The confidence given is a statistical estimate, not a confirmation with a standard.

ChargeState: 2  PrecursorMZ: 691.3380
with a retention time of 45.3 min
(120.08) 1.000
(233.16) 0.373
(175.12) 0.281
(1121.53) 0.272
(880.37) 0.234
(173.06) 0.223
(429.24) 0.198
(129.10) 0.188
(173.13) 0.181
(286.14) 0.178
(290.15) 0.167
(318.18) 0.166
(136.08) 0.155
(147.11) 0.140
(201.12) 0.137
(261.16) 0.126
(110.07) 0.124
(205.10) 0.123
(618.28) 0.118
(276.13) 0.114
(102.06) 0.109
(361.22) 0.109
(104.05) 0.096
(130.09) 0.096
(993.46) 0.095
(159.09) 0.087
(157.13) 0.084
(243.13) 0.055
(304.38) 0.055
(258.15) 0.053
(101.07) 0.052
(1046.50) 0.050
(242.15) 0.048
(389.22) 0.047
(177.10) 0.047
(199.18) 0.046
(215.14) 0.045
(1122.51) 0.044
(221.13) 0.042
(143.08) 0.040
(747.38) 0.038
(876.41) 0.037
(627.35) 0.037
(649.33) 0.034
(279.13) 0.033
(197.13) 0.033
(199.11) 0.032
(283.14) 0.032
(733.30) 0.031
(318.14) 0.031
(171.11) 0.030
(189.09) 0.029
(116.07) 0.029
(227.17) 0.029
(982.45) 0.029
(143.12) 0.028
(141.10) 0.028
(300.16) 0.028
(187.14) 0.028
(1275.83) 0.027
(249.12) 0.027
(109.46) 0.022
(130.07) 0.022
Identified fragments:
  175.12 y1
  290.15 y2
  618.28 y5
  733.30 y6
  880.37 y7
  993.46 y8
  1121.53 y10
  261.16 b2
  318.18 b3
  389.22 b4
  1046.50 y9-18
  233.16 a2
  361.22 a4
  177.10 int. FG-28
  205.10 int. FG
  242.15 int. GAI
  276.13 int. FGA
  120.08 imm F
Top hit: LFGAIFDNVDDR
Est. probability: 0.99
Precursor error: -4.3 ppm
Matched intensity: 52%
Cleavages seen: 8 of 11
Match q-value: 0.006
Measured neutral mass: 1380.661 Da
Residues whose order the peaks leave open: L1-F2, N8-D10

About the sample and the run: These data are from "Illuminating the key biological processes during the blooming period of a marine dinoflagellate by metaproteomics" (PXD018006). Organism of origin: Prorocentrum donghaiense. Sample conditions: material: cells (field phytoplankton); setting: coastal sea, dinoflagellate bloom area; extract: tryptic peptides, high-pH reversed-phase fraction. The peptides result from digestion with trypsin. Spectra were recorded on Q Exactive HF using HCD fragmentation.